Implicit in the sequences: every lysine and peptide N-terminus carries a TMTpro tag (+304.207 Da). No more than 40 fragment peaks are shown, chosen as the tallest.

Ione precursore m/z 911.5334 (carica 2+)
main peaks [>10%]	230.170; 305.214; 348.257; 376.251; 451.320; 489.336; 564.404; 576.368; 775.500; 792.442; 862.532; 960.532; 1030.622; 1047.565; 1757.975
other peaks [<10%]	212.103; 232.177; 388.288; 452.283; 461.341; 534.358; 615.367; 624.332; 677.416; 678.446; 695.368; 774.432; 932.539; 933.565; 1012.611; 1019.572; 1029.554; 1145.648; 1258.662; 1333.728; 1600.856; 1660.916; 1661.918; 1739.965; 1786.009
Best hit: ALSTDPASPNLK
Certainty: very high
PTMs: only the fixed ones
Error: +1.6 ppm
Explained intensity: 84%
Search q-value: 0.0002
Measured neutral mass: 1821.052 Da
Order taken from the database: none
Peak annotations:
| m/z | ion |
|---|---|
| 212.103 | int PN |
| 305.214 | intact tag |
| 348.257 | a1 |
| 376.251 | b1 |
| 451.320 | y1 |
| 461.341 | a2 |
| 489.336 | b2 |
| 564.404 | y2 |
| 576.368 | b3 |
| 677.416 | b4 |
| 678.446 | y3 |
| 774.432 | b5-H2O |
| 775.500 | y4 |
| 792.442 | b5 |
| 862.532 | y5 |
| 932.539 | a7 |
| 933.565 | y6 |
| 960.532 | b7 |
| 1012.611 | y7-H2O |
| 1019.572 | a8 |
| 1029.554 | b8-H2O |
| 1030.622 | y7 |
| 1047.565 | b8 |
| 1145.648 | y8 |
| 1258.662 | b10 |
| 1333.728 | y10 |

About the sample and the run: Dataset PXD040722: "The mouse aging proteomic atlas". The sample was prepared from Mus musculus. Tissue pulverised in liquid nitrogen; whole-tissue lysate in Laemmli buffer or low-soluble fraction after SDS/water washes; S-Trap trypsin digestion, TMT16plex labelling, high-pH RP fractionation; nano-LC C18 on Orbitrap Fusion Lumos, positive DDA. Experimental condition: strain: C57BL/6J; genotype: wild type; mixed in run: ages 6, 15, 24 and 30 months. The peptides result from digestion with trypsin. Instrument: Orbitrap Fusion Lumos.